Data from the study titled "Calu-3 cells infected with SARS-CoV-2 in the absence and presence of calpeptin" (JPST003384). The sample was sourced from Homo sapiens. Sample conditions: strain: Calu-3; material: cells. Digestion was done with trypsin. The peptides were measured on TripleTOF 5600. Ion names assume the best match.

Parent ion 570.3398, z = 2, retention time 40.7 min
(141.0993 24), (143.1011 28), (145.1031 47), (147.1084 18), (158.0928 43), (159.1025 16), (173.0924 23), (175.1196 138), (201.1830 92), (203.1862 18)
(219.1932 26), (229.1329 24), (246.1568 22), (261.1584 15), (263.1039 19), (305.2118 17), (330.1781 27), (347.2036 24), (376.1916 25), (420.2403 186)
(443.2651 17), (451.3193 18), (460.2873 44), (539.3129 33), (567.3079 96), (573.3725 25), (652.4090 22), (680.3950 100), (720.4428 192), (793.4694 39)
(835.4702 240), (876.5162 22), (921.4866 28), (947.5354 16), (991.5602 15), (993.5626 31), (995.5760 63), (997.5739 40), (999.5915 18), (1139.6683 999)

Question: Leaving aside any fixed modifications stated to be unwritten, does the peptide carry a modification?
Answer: Yes; an iTRAQ 8-plex tag on the N-terminus.

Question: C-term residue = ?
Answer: The residue is arginine (R).

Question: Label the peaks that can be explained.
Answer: 1139.6683: precursor | 720.4428: y(6) | 420.2403: b(1) | 175.1196: y(1) | 680.3950: b(3) | 567.3079: b(2) | 460.2873: y(4) | 158.0928: y(1)-NH3 | 793.4694: b(4) | 539.3129: a(2) | 330.1781: y(3)-NH3 | 573.3725: y(5) | 229.1329: y(2)-NH3 | 347.2036: y(3) | 876.5162: b(5)-H2O | 246.1568: y(2) | 305.2118: whole tag | 443.2651: y(4)-NH3

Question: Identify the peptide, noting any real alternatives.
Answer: [iTRAQ8plex]-DFLLTAR - 99%

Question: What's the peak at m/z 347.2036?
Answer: m/z 347.2036 is due to y(3), that is, the last 3 residues (TAR), charge 1+.